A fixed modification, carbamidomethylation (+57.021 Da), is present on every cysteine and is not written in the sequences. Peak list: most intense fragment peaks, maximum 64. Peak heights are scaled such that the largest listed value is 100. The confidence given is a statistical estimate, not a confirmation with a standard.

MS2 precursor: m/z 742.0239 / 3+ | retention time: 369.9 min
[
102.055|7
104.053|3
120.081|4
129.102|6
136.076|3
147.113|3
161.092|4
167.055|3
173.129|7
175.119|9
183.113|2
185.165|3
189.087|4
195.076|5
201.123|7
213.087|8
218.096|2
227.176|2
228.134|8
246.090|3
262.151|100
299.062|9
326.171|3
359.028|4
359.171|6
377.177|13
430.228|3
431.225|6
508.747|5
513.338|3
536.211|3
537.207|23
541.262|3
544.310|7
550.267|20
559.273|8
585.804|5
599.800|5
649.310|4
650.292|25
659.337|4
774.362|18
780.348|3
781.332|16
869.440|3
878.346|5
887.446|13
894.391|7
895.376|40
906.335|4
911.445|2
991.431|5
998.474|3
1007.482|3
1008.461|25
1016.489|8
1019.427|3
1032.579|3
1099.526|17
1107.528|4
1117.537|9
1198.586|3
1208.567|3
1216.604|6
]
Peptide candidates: {"TSNKIDDIETVINMLCN(deam)SR": 0.99}
Modified residues: deamidation on N17; Molecular formula: C90H154N26O35S2; Theoretical neutral mass: 2223.0511 Da; Precursor error: -0.6 ppm; Source protein: Sperm equatorial segment protein 1 (SPESP1, Q6UW49); Position in protein: 289-307; Taxon: Homo sapiens; Observed mass: 2223.050 Da; Stretches of unproven order: T1-S2, N3-K4
Fragment annotation:
102.055  immonium E
104.053  immonium M
161.092  a2
173.129  int. TV-CO
175.119  y1
183.113  int. TV-H2O
189.087  b2
201.123  int. TV
218.096  int. NM-CO
228.134  int. IN
246.090  int. NM
262.151  y2
359.171  y3-H2O
377.177  y3
431.225  b4
508.747  b9 2+
537.207  y4
544.310  b5
550.267  b10-H2O 2+
559.273  b10 2+
599.800  b11-H2O 2+
650.292  y5
659.337  b6
774.362  b7
781.332  y6
869.440  b8-H2O
878.346  y7-NH3
887.446  b8
895.376  y7
991.431  y8-NH3
998.474  b9-H2O
1008.461  y8
1016.489  b9
1099.526  b10-H2O
1107.528  y9
1117.537  b10
1198.586  b11-H2O
1208.567  y10
1216.604  b11

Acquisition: Sample: Homo sapiens. Recorded for this sample: material: ejaculated spermatozoa. Digestion enzyme: trypsin. Ions fragmented via HCD.